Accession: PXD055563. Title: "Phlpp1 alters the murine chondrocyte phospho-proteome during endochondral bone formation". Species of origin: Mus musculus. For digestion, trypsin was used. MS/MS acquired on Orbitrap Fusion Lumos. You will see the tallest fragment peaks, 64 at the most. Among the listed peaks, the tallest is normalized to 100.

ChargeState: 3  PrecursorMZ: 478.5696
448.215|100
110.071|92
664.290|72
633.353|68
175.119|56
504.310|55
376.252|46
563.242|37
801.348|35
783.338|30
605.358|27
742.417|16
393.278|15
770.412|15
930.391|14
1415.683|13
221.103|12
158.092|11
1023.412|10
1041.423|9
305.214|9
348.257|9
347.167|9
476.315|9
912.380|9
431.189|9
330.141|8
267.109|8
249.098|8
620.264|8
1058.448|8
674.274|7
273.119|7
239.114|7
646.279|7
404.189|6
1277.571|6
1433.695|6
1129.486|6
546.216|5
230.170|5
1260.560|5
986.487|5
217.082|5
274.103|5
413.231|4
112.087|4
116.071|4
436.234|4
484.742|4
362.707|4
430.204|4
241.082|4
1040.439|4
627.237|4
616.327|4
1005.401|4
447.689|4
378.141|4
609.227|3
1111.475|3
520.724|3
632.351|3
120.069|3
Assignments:
mz,ion
175.119,y1 +R
347.167,y3 +GD
448.215,y4 +T
563.242,y5 +D
664.290,y6 +T
801.348,y7 +H
930.391,y8 +E
1058.448,y9 +Q
376.252,b1 +(+304.21)-A
504.310,b2 +Q
633.353,b3 +E
770.412,b4 +H
436.234,b5^2 +T
986.487,b6 +D
158.092,y1-NH3
273.119,y2-NH3
330.141,y3-NH3
430.204,y4-H2O
431.189,y4-NH3
546.216,y5-NH3
646.279,y6-H2O
783.338,y7-H2O
912.380,y8-H2O
1040.439,y9-H2O
1041.423,y9-NH3
520.724,y9-H2O^2
616.327,b3-NH3
484.742,b6-H2O^2
348.257,a1
476.315,a2
605.358,a3
742.417,a4
1433.695,p
217.082,TD internal
221.103,HT-H2O internal
239.114,HT internal
249.098,EH-H2O internal
267.109,EH internal
274.103,DTG internal
110.071,H immonium
112.087,R-NH3 immonium
305.214,cleaved tag
Best match: (+304.21)-AQEHTDTGDR - 0.99
Calculated monoisotopic mass: 1432.6867 Da | Precursor mass error: +0.2 ppm | Bonds covered: 8 of 9 | Precursor neutral mass: 1432.687 Da